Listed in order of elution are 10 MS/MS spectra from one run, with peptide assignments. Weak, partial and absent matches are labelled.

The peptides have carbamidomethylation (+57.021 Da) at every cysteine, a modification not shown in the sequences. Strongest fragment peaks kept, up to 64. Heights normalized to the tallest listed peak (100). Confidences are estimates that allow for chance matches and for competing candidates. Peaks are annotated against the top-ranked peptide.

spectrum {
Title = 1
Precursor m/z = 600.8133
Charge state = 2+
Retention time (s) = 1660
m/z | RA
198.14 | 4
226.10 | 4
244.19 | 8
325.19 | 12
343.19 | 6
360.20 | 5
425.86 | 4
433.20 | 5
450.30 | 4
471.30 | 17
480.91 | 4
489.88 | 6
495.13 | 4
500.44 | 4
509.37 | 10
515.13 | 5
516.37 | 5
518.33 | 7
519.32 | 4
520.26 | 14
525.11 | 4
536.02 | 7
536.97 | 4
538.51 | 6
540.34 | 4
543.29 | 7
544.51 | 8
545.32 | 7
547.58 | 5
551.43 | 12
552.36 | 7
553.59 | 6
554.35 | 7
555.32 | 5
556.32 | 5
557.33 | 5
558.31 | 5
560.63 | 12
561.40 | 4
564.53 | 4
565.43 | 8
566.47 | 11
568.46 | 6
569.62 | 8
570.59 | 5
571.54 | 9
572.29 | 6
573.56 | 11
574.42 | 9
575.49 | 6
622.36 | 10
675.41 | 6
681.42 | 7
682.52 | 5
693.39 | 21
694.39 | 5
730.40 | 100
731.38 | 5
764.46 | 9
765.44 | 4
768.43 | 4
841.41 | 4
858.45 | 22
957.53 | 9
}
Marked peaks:
y(6) 730.40
y(7) 858.45
b(4) 471.30
y(4) 520.26
b(3)-H2O 325.19
y(8) 957.53
b(2) 244.19
b(6) 681.42
b(3) 343.19
b(5) 568.46
y(3) 433.20
y(6) M+1 731.38
y(7)-NH3 841.41
a(5) 540.34
b(7) 768.43
b(2)-H2O 226.10
Proposed sequence: KS(fo)VQPISEER - low, 45%; alternatively K(fo)SVQPISEER - low, 40%
The doubt is over which residue is modified.

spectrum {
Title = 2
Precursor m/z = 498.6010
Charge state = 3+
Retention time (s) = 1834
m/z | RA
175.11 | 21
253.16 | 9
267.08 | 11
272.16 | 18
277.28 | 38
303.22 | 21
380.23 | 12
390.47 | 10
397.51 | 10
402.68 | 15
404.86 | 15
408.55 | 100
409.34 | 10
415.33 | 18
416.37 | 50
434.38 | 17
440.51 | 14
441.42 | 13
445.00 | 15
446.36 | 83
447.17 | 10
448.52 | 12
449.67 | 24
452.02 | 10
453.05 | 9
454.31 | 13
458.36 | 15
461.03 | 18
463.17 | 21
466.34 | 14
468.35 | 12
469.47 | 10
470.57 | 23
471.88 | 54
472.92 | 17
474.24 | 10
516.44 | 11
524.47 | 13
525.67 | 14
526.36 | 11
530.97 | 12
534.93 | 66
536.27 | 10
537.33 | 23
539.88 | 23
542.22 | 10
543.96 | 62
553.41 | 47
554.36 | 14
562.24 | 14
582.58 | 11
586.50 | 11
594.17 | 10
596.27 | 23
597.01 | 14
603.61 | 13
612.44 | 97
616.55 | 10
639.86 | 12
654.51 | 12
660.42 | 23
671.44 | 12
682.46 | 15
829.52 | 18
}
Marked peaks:
y(9)(3+) 408.55
y(9)(2+) 612.44
y(10)(3+) 446.36
y(8)(2+) 543.96
y(3) 416.37
y(4) 553.41
y(6)(3+) or y(4)(2+) 277.28
b(4) 537.33
b(8)(2+) 539.88
b(9)(2+) 596.27
y(1) 175.11
y(2) 303.22
y(6)(2+) 415.33
y(6) 829.52
y(5) 682.46
y(4) M+1 554.36
a(3) 380.23
b(2)-H2O 253.16
Proposed sequence: (fo)-ELHEKFEHLKR - moderate, 80%

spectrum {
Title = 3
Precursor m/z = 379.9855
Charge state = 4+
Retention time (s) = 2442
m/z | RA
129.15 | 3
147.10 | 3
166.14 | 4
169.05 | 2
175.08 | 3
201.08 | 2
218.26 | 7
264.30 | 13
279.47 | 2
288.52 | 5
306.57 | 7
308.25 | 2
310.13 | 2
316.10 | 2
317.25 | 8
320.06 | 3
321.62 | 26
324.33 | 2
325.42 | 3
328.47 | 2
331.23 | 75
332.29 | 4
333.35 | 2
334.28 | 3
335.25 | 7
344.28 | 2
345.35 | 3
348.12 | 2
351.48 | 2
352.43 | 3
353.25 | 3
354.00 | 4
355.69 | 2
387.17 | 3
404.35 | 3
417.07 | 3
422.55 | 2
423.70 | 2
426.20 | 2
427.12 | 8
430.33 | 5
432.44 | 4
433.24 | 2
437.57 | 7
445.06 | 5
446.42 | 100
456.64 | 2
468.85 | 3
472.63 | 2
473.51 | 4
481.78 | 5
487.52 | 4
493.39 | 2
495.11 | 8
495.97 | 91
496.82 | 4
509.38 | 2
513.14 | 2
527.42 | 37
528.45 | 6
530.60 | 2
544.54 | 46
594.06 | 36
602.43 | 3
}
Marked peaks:
b(8)(2+) 446.42
b(9)(2+) 495.97
y(3) 331.23
b(10)(2+) 544.54
y(5) 527.42
b(11)(2+) 594.06
y(5)(2+) 264.30
y(8)(2+) 427.12
y(2) 218.26
y(5) M+1 528.45
y(4) 430.33
y(1) 147.10
Proposed sequence: AIHN(deam)KVNIVPVIAK - low, 60%; alternatively AIHNKVN(deam)IVPVIAK - very low, 35%
The doubt is over which residue is modified.

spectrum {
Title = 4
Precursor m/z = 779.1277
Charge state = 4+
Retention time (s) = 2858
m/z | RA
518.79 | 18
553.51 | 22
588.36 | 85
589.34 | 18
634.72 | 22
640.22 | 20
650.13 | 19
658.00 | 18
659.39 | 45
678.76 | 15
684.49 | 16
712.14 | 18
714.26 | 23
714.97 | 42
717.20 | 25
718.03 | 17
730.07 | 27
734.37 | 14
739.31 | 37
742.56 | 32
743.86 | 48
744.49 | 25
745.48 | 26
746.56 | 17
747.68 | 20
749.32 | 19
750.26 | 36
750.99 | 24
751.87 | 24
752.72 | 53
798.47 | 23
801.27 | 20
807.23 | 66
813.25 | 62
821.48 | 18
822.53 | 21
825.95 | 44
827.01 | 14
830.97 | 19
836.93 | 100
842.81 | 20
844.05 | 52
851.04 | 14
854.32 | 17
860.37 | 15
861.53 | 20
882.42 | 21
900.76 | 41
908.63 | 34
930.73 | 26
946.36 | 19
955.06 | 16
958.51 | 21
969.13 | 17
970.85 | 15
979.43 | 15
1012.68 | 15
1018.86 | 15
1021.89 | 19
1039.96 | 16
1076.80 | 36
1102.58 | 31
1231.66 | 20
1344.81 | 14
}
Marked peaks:
y(6) 588.36
y(18)(2+) or b(15)(2+) 844.05
y(7) 659.39
y(19)(2+) or b(16)(2+) 900.76
b(20)(2+) 1076.80
b(8) 908.63
y(15)(2+) or b(12)(2+) 714.26
y(24)(2+) 1231.66
y(9) 861.53
y(6) M+1 589.34
b(11)(2+) or y(14)(2+) 658.00
b(9)(2+) or y(17)-H2O(3+) 518.79
b(17)(2+) 969.13
y(21)(2+) 1039.96
b(18)(2+) 1012.68
Proposed sequence: AAVSHWQQQS(fo)YLDSGIHSGATTTAPSLSGK - moderate, 65%; alternatively AAVSHWQQQSYLDS(fo)GIHSGATTTAPSLSGK - very low, 10%; alternatively (fo)-AAVSHWQQQSYLDSGIHSGATTTAPSLSGK - very low, 5%
The doubt is over which residue is modified.

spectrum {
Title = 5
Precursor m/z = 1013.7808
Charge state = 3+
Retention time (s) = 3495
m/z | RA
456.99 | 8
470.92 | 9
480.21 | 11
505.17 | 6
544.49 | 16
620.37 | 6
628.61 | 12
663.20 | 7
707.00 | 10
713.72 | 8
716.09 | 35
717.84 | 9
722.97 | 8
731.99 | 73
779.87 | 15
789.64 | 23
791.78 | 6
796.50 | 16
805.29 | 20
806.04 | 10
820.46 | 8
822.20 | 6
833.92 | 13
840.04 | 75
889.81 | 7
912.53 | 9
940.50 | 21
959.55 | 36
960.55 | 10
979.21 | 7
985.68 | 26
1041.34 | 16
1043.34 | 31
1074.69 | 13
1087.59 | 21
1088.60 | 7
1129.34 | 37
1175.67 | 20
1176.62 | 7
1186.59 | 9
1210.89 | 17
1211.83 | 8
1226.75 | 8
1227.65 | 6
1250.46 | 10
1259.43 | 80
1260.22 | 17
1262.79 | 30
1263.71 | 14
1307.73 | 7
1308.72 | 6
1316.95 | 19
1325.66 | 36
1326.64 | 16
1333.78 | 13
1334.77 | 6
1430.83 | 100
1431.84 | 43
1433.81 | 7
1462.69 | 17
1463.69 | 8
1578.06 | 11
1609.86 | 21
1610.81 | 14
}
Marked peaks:
y(13) 1430.83
y(22)(2+) 1259.43
y(22)(3+) 840.04
b(12)(2+) 731.99
y(13) M+1 1431.84
y(20)(2+) 1129.34
y(8) 959.55
b(11) 1325.66
y(13)(2+) 716.09
y(18)(2+) 1043.34
y(11) 1262.79
y(17)(2+) 985.68
y(14)(2+) 789.64
b(13) 1609.86
b(13)(2+) 805.29
y(10) 1175.67
y(23)(2+) 1316.95
y(21)(2+) 1210.89
b(12) 1462.69
b(11) M+1 1326.64
b(18)(2+) 1041.34
y(7) 796.50
y(11) M+1 1263.71
b(13) M+1 1610.81
y(9) 1074.69
y(12) 1333.78
y(8) M+1 960.55
y(13)-H2O(2+) 707.00
b(12) M+1 1463.69
b(15)(2+) 889.81
y(10) M+1 1176.62
b(4)-H2O 505.17
b(5) 620.37
y(12) M+1 1334.77
Proposed sequence: (fo)-SYEDPYGDDRVHFPASTDYSTQYGLK - moderate, 65%; alternatively S(fo)YEDPYGDDRVHFPASTDYSTQYGLK - very low, 20%
The doubt is over which residue is modified.

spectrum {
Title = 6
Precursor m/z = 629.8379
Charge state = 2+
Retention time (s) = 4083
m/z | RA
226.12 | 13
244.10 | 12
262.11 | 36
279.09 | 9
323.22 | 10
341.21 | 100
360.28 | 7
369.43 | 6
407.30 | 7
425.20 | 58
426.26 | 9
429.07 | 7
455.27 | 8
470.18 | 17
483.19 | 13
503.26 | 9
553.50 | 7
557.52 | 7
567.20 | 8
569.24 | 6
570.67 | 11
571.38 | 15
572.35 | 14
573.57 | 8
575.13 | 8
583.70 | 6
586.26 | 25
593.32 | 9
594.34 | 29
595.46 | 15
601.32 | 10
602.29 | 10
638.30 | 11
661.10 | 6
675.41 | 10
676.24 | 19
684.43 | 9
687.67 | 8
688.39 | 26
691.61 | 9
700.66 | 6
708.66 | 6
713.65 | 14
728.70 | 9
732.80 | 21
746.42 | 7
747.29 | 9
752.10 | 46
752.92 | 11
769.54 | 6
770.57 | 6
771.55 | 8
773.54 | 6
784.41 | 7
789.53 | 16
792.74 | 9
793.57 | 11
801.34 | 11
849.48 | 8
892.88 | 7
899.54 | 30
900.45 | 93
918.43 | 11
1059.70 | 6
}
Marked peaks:
y(3) 341.21
b(8)-H2O 900.45
y(8) 899.54
b(6) 688.39
y(4) 470.18
b(7) 789.53
y(5) 571.38
y(2)-H2O 226.12
y(2) 244.10
b(8) 918.43
y(3)-H2O 323.22
y(6) 684.43
b(7)-H2O 771.55
b(5) 575.13
y(5)-H2O 553.50
b(4)-H2O 429.07
b(3) 360.28
Proposed sequence: (fo)-FALSQLTEPPK - high, 85%

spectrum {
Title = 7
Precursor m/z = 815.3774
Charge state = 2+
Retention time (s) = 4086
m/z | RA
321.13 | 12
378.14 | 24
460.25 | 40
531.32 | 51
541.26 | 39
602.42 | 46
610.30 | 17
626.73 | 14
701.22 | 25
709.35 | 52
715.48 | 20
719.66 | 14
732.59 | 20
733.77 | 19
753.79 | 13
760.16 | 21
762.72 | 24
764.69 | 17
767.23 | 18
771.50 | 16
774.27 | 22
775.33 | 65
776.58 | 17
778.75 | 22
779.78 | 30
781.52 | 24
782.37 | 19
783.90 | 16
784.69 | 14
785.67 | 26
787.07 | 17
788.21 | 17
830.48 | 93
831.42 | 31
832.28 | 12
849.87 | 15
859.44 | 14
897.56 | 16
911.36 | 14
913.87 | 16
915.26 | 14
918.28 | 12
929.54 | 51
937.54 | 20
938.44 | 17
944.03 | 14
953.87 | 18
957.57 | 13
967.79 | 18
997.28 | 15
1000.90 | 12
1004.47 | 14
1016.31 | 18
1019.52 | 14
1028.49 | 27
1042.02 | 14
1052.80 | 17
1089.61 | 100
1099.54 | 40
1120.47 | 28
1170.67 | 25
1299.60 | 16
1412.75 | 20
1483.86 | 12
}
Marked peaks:
y(10) 1089.61
y(8) 830.48
y(5) 531.32
y(9) 929.54
y(6) 602.42
y(4) 460.25
b(9) 1099.54
b(4) 541.26
y(8) M+1 831.42
b(8) 1028.49
b(5) 701.22
b(3) 378.14
y(7) 715.48
b(12) 1412.75
b(11) 1299.60
b(7) 915.26
b(2) 321.13
Proposed sequence: (fo)-YEGYCVDLAAEIAK - high, 90%

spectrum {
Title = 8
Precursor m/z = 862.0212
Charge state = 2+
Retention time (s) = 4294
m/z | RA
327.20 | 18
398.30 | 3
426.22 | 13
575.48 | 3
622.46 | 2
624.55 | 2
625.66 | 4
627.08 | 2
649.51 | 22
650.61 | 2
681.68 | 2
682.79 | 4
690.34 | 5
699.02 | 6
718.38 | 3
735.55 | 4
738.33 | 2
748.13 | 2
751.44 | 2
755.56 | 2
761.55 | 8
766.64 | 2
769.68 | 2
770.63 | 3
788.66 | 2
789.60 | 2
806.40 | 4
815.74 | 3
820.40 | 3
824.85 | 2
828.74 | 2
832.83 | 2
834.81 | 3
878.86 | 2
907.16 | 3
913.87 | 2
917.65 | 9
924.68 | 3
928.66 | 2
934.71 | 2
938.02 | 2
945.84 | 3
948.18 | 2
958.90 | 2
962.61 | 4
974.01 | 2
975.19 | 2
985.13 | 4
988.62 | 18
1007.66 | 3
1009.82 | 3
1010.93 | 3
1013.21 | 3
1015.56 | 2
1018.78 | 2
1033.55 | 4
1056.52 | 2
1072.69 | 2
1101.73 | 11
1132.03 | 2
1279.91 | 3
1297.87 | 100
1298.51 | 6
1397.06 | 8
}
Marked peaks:
y(12) 1297.87
y(12)(2+) 649.51
y(9) 988.62
b(3) 327.20
b(4) 426.22
y(10) 1101.73
y(8) 917.65
y(13) 1397.06
y(7) 761.55
y(13)(2+) 699.02
y(6) 690.34
b(7) 735.55
b(9) 962.61
b(8) 806.40
b(10) 1033.55
a(4) 398.30
y(12)-H2O 1279.91
b(7)-NH3 718.38
y(5) 575.48
a(9) 934.71
y(14)(2+) 755.56
b(10)-H2O 1015.56
b(6) 622.46
Proposed sequence: VNIVPVIAK(fo)ADTLTLK - high, 90%

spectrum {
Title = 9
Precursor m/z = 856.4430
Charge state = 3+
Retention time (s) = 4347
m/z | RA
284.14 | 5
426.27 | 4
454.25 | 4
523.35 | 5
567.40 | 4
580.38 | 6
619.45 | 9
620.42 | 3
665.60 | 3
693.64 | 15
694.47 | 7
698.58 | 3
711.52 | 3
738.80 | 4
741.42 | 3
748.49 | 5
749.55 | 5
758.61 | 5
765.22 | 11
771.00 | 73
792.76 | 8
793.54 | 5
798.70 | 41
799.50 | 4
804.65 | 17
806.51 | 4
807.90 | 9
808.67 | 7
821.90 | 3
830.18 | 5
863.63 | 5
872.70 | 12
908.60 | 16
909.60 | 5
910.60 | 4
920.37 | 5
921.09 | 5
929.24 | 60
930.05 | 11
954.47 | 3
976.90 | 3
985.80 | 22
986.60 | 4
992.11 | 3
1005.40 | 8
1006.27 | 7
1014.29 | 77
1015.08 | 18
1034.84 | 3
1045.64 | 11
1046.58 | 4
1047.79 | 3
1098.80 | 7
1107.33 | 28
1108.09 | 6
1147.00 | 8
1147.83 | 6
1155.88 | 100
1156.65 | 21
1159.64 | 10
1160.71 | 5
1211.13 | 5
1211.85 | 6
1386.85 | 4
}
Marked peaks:
y(19)(2+) 1155.88
y(17)(2+) 1014.29
y(19)(3+) 771.00
y(15)(2+) 929.24
b(20)(3+) 798.70
y(18)(2+) 1107.33
y(16)(2+) 985.80
y(20)(3+) 804.65
y(7) 908.60
y(14)(2+) 872.70
y(8) 1045.64
y(9) 1159.64
y(5) 619.45
y(13)(2+) 807.90
y(17)-H2O(2+) or y(17)-NH3(2+) 1005.40
y(7) M+1 909.60
y(9) M+1 1160.71
y(12)(2+) 758.61
y(6) 748.49
y(11) 1386.85
y(8) M+1 1046.58
b(7)-H2O 806.51
b(6) 711.52
y(5) M+1 620.42
Proposed sequence: (fo)-KTPWGIIEVENLNHCEFALLR - moderate, 75%; alternatively KT(fo)PWGIIEVENLNHCEFALLR - very low, 10%
The doubt is over which residue is modified.

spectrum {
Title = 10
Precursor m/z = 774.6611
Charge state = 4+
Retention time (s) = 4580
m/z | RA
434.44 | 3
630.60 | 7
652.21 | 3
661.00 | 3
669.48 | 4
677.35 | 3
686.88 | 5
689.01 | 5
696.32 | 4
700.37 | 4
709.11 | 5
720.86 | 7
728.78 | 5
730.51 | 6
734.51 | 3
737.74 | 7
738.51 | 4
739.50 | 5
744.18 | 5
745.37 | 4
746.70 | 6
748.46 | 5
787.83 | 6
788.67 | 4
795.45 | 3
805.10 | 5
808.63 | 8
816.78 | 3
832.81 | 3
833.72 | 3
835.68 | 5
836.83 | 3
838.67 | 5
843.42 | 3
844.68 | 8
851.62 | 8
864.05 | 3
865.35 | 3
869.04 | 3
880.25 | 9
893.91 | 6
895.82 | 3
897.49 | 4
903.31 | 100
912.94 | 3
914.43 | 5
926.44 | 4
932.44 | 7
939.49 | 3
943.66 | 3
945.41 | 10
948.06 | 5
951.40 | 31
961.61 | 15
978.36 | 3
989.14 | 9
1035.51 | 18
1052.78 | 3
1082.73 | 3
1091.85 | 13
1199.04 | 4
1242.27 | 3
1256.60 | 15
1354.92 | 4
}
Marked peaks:
y(18)(2+) or b(19)-H2O(2+) 1035.51
y(17)(2+) 961.61
y(19)(2+) 1091.85
y(16)(2+) 880.25
y(15)(2+) 844.68
b(9) 914.43
y(22)(2+) 1242.27
Proposed sequence: (fo)-MLGSPVDSVLFYAITTLHNLLLHQEGAK - low, 45%; alternatively MLGSPVDS(fo)VLFYAITTLHNLLLHQEGAK - very low, 30%; alternatively MLGS(fo)PVDSVLFYAITTLHNLLLHQEGAK - very low, 10%
The doubt is over which residue is modified.

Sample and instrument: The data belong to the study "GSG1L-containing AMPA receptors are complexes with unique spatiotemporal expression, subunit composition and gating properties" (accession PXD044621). Derived from Rattus norvegicus. Sample conditions: material: brain membranes; extract: affinity purified protein complexes, in-gel tryptic digest. The digest was prepared with trypsin. MS/MS acquired on LTQ Orbitrap Elite. The fragment scans are low resolution (about ±0.5 m/z).